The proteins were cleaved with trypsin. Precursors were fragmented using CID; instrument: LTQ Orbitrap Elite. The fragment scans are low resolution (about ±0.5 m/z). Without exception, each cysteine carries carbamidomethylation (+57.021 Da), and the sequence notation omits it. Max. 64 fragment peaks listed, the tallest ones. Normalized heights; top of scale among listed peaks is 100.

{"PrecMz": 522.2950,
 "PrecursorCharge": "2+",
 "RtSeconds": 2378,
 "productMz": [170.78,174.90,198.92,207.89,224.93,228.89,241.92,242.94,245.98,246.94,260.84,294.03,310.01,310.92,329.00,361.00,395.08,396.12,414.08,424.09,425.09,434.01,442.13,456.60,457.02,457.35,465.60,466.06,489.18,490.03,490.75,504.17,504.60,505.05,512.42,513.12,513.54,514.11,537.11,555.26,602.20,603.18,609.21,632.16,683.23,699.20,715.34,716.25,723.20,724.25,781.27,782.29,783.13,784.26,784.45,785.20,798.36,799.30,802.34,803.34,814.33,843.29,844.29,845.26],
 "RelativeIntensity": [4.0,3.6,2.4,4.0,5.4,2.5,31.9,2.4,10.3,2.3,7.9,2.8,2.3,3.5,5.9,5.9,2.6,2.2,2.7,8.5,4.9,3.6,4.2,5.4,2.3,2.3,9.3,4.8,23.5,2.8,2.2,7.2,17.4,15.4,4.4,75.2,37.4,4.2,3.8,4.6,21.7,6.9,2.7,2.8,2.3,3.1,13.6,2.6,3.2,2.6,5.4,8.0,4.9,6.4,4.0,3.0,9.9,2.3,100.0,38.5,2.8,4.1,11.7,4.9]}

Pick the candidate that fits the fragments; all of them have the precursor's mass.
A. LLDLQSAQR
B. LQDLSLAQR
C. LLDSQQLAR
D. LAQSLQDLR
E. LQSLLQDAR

LQSLLQDAR, candidate E. Ion matches (b and y): 2 for A, 4 for B, 4 for C, 3 for D and 14 for E.

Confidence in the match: firm
Peak annotations: y1 174.90 | b2-NH3 224.93 | b2 241.92 | y2 245.98 | b3 329.00 | y3 361.00 | b4-H2O 424.09 | b4 442.13 | y8^2 465.60 | y4 489.18 | y4 13C 490.03 | parent-H2O^2 513.12 | b5 555.26 | y5 602.20 | y5 13C 603.18 | b6 683.23 | y6 715.34 | y6 13C 716.25 | b7-NH3 781.27 | y7-H2O 784.26 | b7 798.36 | b7 13C 799.30 | y7 802.34 | y7 13C 803.34